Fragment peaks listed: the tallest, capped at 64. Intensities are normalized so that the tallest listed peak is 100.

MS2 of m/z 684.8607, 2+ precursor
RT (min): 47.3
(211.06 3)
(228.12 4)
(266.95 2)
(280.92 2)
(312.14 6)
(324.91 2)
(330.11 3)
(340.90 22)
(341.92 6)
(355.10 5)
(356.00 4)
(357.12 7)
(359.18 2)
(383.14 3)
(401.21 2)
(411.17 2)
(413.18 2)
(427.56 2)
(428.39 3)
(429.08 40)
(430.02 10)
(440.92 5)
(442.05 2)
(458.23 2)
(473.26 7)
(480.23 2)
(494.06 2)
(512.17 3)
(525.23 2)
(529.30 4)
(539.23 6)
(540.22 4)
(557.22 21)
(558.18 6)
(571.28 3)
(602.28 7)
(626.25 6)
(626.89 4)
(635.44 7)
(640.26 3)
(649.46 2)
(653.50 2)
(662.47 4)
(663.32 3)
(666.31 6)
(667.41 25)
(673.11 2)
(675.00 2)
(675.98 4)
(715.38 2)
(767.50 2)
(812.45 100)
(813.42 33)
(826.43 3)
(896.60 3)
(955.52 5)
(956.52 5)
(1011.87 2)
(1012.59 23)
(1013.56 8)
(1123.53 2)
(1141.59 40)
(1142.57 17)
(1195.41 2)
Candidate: VQEGE[+14.0157]PLENALR
Estimated confidence: fairly high
PTMs: methylation on E5
Theoretical neutral mass: 1367.7045 Da
Mass error: +1.7 ppm
Backbone bonds with an ion: 8 of 11
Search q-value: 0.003
Measured neutral mass: 1367.707 Da
Fragment matches:
y(7): 812.45
y(10): 1141.59
y(7) iso1: 813.42
y(9): 1012.59
b(5): 557.22
y(10) iso1: 1142.57
y(9) iso1: 1013.56
y(4): 473.26
y(5): 602.28
b(3): 357.12
y(11)(2+): 635.44
b(5)-H2O: 539.23
b(5) iso1: 558.18
y(8): 955.52
b(2): 228.12
a(5): 529.30
prec-H2O(2+): 675.98
y(10)(2+): 571.28
b(2)-NH3: 211.06
y(10)-H2O: 1123.53
b(7): 767.50
y(3): 359.18

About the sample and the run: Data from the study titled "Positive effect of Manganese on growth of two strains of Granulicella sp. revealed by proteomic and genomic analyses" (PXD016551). Derived from Granulicella sp. Experimental condition: strain: 5B5; genome: CP046444; material: cells (cytosolic protein extract); time: day 4 of growth; medium: PSYL5 medium. Proteins were proteolysed with trypsin. Instrument: LTQ Orbitrap Velos, CID. Fragment tolerance: 0.5 m/z.